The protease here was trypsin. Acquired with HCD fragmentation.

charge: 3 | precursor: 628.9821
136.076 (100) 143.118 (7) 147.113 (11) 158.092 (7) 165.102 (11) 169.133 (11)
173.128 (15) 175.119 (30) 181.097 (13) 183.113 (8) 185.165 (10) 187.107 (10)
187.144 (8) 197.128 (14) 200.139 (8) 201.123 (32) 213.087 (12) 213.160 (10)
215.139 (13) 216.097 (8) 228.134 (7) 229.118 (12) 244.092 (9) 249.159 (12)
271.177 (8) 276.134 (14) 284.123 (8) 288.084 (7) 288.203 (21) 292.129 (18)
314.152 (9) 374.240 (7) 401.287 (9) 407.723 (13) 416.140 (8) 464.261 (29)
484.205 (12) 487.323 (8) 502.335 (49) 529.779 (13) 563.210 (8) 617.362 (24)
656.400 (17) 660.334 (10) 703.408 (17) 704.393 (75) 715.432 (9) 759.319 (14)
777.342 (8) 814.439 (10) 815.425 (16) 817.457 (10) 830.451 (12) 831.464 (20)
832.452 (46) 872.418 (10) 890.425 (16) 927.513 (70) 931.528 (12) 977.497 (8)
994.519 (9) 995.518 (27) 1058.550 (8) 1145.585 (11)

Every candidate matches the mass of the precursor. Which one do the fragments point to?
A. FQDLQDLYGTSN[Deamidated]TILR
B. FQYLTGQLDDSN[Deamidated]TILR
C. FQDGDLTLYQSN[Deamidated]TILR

Choice C (FQDGDLTLYQSN[Deamidated]TILR).

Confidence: confident
Annotated peaks:
  136.076 immonium Y
  704.393 y6+
  502.335 y4+
  832.452 y7+
  201.123 DL-CO internal
  175.119 y1+
  995.518 y8+
  617.362 y5+
  288.203 y2+
  292.129 YQ internal
  815.425 y7-NH3+
  890.425 b8+
  276.134 b2+
  197.128 LT-H2O internal
  407.723 y7-H2O++
  215.139 LT internal
  229.118 DL internal
  814.439 y7-H2O+
  872.418 b8-H2O+
  244.092 QD internal
  401.287 y3+
  271.177 y2-NH3+
  563.210 b5+
  187.144 LT-CO internal
  416.140 QDGD internal
  977.497 y8-H2O+
  216.097 QS internal
  777.342 b7+
  288.084 DGD internal
  158.092 y1-NH3+